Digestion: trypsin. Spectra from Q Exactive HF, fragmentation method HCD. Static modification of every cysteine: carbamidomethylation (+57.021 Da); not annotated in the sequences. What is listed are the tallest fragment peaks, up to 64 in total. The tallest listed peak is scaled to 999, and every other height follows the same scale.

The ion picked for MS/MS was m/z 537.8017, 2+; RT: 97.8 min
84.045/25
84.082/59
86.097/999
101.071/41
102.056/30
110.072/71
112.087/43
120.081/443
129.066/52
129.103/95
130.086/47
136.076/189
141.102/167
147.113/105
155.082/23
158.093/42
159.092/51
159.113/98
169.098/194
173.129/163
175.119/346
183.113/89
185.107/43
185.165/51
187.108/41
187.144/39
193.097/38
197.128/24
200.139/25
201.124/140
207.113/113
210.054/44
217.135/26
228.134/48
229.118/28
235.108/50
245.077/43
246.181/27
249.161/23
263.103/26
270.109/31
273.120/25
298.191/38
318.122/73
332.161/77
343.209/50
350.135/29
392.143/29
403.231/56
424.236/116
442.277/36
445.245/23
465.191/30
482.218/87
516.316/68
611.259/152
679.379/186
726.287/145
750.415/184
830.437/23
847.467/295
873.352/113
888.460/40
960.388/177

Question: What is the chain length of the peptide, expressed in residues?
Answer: 10 residues.

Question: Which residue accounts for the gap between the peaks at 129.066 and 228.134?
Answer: The two peaks differ by 99.068; this matches valine (V), residue mass 99.068.

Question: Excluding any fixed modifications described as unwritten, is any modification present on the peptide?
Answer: None to report.

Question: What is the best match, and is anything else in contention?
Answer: GAVPAYLLDR - 99%

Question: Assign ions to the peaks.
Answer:
86.097,immonium L/I
175.119,y1
847.467,y7
169.098,internal PA
136.076,immonium Y
679.379,y5
750.415,y6
141.102,internal PA-CO
201.124,internal LD-CO
424.236,y7^2
207.113,internal AY-CO
332.161,internal PAY
516.316,y4
403.231,y3
129.066,b2
235.108,internal AY
228.134,b3
112.087,immonium R-NH3
158.093,y1-NH3
101.071,a2
229.118,internal LD
200.139,a3
273.120,y2-NH3
197.128,internal VP
445.245,internal PAYL
830.437,y7-NH3